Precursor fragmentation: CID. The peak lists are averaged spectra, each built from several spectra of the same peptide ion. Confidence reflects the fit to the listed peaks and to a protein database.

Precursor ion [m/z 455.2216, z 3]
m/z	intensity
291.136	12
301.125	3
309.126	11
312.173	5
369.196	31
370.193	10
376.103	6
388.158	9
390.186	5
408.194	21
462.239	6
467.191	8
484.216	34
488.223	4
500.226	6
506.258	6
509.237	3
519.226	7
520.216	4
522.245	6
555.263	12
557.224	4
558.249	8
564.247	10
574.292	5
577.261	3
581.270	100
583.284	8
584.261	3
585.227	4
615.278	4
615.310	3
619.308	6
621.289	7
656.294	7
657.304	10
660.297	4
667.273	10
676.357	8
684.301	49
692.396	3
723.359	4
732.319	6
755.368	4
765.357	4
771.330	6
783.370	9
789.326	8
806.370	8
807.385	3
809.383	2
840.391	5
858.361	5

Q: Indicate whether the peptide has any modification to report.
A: Modifications to report: none.

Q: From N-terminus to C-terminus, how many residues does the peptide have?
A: Residue count: 12.

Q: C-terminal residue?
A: The residue is arginine (R).

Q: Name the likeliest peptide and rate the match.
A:
- GNHVFEVPDGHR, probability 99%

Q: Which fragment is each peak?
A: 312.173: y2, 369.196: y3, 484.216: y4, 581.270: y5, 291.136: y5(2+), 809.383: y7, 309.126: b3, 408.194: b4, 555.263: b5, 684.301: b6, 783.370: b7, 467.191: y4-NH3, 564.247: y5-NH3, 390.186: b4-H2O, 667.273: b6-NH3, 765.357: b7-H2O, 755.368: a7, 370.193: y3 M+1

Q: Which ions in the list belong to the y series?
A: y2, y3, y4, y5 and y7.

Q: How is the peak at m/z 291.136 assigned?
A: m/z 291.136 is identified as y5(2+), representing the last 5 residues (PDGHR), charge 2+.